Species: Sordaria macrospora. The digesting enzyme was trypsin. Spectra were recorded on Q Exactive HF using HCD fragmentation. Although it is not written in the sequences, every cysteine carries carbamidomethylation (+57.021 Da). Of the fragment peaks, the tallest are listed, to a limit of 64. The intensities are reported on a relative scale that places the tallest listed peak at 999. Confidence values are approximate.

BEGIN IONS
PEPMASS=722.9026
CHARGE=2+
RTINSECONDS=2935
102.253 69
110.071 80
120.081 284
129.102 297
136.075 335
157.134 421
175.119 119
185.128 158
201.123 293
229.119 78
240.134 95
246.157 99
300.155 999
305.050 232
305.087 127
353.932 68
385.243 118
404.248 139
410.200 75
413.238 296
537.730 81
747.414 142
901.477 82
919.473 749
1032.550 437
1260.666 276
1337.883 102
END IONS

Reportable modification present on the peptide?
No modification to report.

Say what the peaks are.
129.102	y1-H2O
157.134	a2
185.128	b2
201.123	internal ID-CO
229.119	internal ID
300.155	b3
385.243	a4
404.248	y3
413.238	b4
747.414	y6
919.473	y8
1032.550	y9
1260.666	y11

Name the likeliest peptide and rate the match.
AIDILGDITEKEK, 0.99

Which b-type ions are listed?
b2, b3 and b4.

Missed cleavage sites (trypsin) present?
The enzyme failed to cut after K11, giving a count of 1.

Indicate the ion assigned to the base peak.
Peak at m/z 300.155, assigned b3: the first 3 residues (AID), charge 1+.